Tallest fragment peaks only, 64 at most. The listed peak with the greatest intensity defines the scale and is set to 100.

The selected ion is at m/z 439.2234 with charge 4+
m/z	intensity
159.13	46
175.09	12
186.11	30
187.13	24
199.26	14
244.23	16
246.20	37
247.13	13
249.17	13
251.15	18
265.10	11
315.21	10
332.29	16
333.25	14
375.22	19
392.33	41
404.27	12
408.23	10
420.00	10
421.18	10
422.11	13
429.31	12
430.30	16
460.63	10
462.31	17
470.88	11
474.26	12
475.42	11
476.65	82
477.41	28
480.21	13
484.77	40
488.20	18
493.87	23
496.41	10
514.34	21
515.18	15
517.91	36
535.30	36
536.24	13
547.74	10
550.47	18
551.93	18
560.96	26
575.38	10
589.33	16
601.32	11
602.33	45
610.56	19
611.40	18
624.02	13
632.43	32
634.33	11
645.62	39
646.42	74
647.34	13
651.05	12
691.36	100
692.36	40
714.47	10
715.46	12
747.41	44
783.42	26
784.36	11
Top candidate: NVIHAVEAHHGDVEAR, probability 0.99
Molecular formula: C74H116N26O24 | Monoisotopic mass: 1752.8656 Da | Precursor mass error: -0.6 ppm | Backbone bonds with an ion: 12 of 15 | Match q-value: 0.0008 | Measured neutral mass: 1752.864 Da | Order not shown by the fragments: N1-I3, A8-H9
Fragment assignments: y1 (175.09), y2 (246.20), y3 (375.22), y4 (474.26), y5 (589.33), y6 (646.42), y7 (783.42), y7 2+ (392.33), y9 2+ (496.41), y10 2+ (560.96), y11 2+ (610.56), y12 2+ (645.62), y13 2+ (714.47), y13 3+ (476.65), b5 (535.30), b6 (634.33), a2 (186.11), b5 M+1 (536.24), y6 M+1 (647.34), y7 M+1 (784.36)

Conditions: Experimental condition: organism: enrichment culture (Acetobacterium wieringae and Comamonas sp.); material: cells; medium: H2/bicarbonate minimal medium; treatment: no isoprene; time: 10 days. The digestion used trypsin. Note that the data were acquired on Orbitrap Fusion Lumos with HCD fragmentation. Fragment m/z values are accurate only to about 0.5.